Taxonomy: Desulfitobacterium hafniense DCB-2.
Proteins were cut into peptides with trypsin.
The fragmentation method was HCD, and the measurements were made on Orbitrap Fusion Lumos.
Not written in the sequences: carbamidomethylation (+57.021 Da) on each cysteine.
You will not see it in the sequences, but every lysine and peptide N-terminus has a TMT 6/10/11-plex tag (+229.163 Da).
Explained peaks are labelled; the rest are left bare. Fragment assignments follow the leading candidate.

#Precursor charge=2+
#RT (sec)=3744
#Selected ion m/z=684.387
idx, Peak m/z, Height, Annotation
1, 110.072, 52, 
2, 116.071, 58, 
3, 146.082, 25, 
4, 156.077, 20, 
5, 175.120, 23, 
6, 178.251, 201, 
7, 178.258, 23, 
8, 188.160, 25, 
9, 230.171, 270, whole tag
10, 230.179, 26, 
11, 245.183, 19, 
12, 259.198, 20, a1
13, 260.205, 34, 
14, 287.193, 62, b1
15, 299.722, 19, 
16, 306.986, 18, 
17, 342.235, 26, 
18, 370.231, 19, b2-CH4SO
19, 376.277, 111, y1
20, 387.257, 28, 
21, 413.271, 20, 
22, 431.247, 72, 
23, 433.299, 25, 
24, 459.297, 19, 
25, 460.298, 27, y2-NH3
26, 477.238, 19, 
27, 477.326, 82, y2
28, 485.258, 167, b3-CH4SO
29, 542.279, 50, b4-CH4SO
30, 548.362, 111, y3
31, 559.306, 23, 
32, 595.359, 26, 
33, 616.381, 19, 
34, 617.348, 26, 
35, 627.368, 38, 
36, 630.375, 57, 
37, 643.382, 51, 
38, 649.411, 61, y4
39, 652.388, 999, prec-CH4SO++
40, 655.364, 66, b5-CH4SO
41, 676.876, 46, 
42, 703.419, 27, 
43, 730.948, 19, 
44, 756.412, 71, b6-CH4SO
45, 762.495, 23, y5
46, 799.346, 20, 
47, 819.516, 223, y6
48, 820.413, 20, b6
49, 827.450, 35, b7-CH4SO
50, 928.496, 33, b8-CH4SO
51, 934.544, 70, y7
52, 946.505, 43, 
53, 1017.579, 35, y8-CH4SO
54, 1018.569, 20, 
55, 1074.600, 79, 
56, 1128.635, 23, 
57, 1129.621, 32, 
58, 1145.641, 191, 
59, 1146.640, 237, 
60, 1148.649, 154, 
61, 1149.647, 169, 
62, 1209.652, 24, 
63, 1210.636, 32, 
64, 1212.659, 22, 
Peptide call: GM(ox)DGLTATK (0.99)
Modifications: oxidation on M2 | Elemental formula: C52[13C]8H104N12[15N]2O19S | Monoisotopic mass: 1366.7532 Da | Explained intensity: 55% | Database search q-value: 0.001 | Organism: Desulfitobacterium hafniense | Observed mass: 1366.759 Da